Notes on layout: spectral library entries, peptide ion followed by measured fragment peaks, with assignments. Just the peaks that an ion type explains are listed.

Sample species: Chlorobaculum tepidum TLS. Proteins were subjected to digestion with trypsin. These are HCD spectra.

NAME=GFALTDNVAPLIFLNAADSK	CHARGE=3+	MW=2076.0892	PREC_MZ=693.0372
#m/z (Th)	Int.	ion
183.1490	368	int(PL-CO)
185.1279	123	int(AL)
186.0872	123	int(NA)
187.1435	108	int(LT-CO)
197.1280	194	int(LT-H2O)
205.0966	599	b2
211.1438	410	int(PL)
214.1182	98	int(NV)
215.1386	196	int(LT)
217.0805	93	int(TD)
228.1341	126	int(LN)
230.0769	120	int(DN)
233.1644	303	int(IF-CO)
234.1446	334	y2
258.1076	112	int(AAD)
261.1596	172	int(IF)
268.1640	98	int(VAP)
276.1342	550	b3
324.2289	170	int(PLI)
349.1717	290	y3
351.1761	138	y7-NH3++
375.2016	110	int(FLN)
402.1997	101	y4-H2O
420.2070	199	y4
491.2454	260	y5
605.2891	857	b6
718.3732	628	y7
801.3765	225	b8-NH3
818.4040	191	b8
865.4405	999	y8
889.4396	230	b9
978.5259	490	y9
1091.6067	144	y10
1188.6610	731	y11
1259.6942	192	y12
Assignment confidence: secure, 99%

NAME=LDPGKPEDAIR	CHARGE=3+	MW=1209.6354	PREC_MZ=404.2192
#m/z (Th)	Int.	ion
186.1233	288	int(GK)
187.0708	21	int(DA)
199.1077	22	int(PE-CO)
201.1228	226	a2
211.1071	17	b2-H2O
213.0866	27	int(DP)
227.1018	36	int(PE)
229.1179	154	b2
271.1758	29	y2-NH3
283.1762	103	int(PGK)
288.2027	61	y2
328.1822	123	y9+++
342.1288	66	int(PED)
350.6850	107	y6++
359.2405	186	y3
413.1669	75	int(PEDA)
414.7307	33	y7++
443.2411	44	y8++
474.2662	150	y4
491.7692	65	y9++
526.2490	33	int(PEDAI)
603.3101	94	y5
683.3395	35	y6-NH3
700.3622	999	y6
885.4791	136	y8
Assignment confidence: secure, 99%